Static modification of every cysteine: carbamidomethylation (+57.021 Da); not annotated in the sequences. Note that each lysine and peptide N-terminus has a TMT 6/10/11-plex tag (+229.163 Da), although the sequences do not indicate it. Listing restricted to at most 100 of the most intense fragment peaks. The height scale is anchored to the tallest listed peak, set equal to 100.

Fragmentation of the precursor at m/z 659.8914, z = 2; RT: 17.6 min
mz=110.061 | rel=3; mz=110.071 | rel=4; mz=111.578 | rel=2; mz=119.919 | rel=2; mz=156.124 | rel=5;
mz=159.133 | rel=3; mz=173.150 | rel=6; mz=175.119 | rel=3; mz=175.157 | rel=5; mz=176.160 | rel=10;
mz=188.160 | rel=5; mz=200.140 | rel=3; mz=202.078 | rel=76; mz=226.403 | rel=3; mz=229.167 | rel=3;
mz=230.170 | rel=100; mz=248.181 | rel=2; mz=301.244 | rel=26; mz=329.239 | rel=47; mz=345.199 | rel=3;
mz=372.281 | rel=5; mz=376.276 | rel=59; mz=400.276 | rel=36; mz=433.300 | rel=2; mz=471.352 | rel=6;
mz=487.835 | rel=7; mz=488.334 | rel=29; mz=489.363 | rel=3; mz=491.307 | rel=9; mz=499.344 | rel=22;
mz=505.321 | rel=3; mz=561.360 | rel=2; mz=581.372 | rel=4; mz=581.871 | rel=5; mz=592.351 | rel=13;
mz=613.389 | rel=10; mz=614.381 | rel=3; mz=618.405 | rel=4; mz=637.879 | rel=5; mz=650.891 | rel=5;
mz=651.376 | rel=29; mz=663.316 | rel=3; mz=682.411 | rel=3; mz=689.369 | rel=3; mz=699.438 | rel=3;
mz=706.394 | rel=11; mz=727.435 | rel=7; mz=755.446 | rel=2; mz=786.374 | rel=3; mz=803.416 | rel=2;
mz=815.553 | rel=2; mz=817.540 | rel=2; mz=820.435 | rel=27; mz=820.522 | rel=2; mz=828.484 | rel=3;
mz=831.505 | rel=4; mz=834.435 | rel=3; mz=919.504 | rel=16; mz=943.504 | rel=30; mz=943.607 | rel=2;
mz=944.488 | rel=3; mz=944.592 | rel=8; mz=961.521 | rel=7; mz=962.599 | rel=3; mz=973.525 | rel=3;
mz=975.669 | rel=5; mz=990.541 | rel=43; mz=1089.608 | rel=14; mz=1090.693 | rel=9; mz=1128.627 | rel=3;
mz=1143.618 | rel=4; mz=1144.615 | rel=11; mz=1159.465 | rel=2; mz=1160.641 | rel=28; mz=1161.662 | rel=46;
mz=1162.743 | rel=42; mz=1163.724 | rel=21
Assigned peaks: 376.276 -> y1+ +K, 491.307 -> y2+ +D, 592.351 -> y3+ +T, 706.394 -> y4+ +N, 820.435 -> y5+ +N, 919.504 -> y6+ +V, 990.541 -> y7+ +A, 329.239 -> b1+ +V, 400.276 -> b2+ +A, 499.344 -> b3+ +V, 613.389 -> b4+ +N, 727.435 -> b5+ +N, 828.484 -> b6+ +T, 943.504 -> b7+ +D, 689.369 -> y4-NH3+, 803.416 -> y5-NH3+, 973.525 -> y7-NH3+, 301.244 -> a1+, 372.281 -> a2+, 471.352 -> a3+, 699.438 -> a5+, 650.891 -> p-H2O++, 651.376 -> p-NH3++, 230.170 -> cleaved tag
Sequence: VAVNNTDK - very strong, 99%
PTMs: only the fixed ones | Theoretical neutral mass: 1317.7658 Da | Share of listed intensity explained: 54% | Source protein: M13 family peptidase (EU348_16580, A0A411DQR6) | Residues: 29-36 | Residues whose order the peaks leave open: none

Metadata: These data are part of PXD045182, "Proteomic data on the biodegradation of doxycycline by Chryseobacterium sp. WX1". Sample origin: Chryseobacterium sp. P567. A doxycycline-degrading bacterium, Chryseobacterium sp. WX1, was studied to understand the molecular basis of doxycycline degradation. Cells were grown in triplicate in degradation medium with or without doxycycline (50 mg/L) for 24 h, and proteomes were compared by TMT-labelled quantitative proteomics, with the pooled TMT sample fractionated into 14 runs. Sample conditions: strain: WX1; material: cells; time: 24 h; medium: doxycycline degradation medium. The digesting enzyme was trypsin. MS/MS on Orbitrap Exploris 480, fragmentation by HCD.